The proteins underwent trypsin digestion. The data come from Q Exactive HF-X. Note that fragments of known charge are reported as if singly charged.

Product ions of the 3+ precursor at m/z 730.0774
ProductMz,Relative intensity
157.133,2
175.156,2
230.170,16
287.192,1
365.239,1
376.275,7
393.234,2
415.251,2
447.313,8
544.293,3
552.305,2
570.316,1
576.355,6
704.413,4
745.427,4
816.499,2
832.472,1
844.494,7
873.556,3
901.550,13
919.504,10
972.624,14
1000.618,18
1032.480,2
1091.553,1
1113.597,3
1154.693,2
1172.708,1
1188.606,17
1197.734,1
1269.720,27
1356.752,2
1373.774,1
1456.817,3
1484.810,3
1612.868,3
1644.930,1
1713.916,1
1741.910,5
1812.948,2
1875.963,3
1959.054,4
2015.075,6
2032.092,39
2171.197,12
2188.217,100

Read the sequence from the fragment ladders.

Precursor m/z = 730.0774, charge = 3+, neutral mass = 2187.210 Da.

y series, read from the C-terminus, beginning at water plus a proton (19.018):
y1 376.275: +357.257 = K(+229.16)
y2 447.313: +71.038 = A
y3 576.355: +129.042 = E
y4 704.413: +128.058 = Q
y5 832.472: +128.059 = Q
y6 919.504: +87.032 = S
y8 1091.553: +172.049 = maybe D + G; order not shown
y9 1188.606: +97.053 = P
y11 1644.930: +456.324 = maybe K(+229.16) + V; order not shown
From the last y ion to the whole peptide (MH+): 543.29 = maybe Q + W, after taking off the terminal +229.16; order not shown

b series, read from the N-terminus, starting from a proton (1.007):
b1 287.192: +286.185 = G with the terminal +229.16
b2 415.251: +128.059 = Q
b3 544.293: +129.042 = E
b4 901.550: +357.257 = K(+229.16)
b5 1000.618: +99.068 = V
b7 1154.693: +154.075 = maybe G + P; order not shown
b8 1269.720: +115.027 = D
b9 1356.752: +87.032 = S
b10 1484.810: +128.058 = Q
b11 1612.868: +128.058 = Q
b12 1741.910: +129.042 = E
b13 1812.948: +71.038 = A
Delta (MH+ - H2O - last b): 357.26 = K(+229.16)

Between the cleavages of b 1154.693 and y 1091.553, by the precursor mass: 57.02 = G

So the match is [TMT6plex]-GQEK[TMT6plex]VPGDSQQEAK[TMT6plex], and its mass works out to 2187.210 Da.

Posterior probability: 99%
Assigned peaks: 230.170 tag ion; 287.192 b1+; 376.275 y1+; 415.251 b2+; 447.313 y2+; 544.293 b3+; 576.355 y3+; 704.413 y4+; 832.472 y5+; 873.556 a4+; 901.550 b4+; 919.504 y6+; 972.624 a5+; 1000.618 b5+; 1091.553 y8+; 1154.693 b7+; 1188.606 y9+; 1269.720 b8+; 1356.752 b9+; 1456.817 a10+; 1484.810 b10+; 1612.868 b11+; 1644.930 y11+; 1713.916 a12+; 1741.910 b12+; 1812.948 b13+; 2188.217 parent+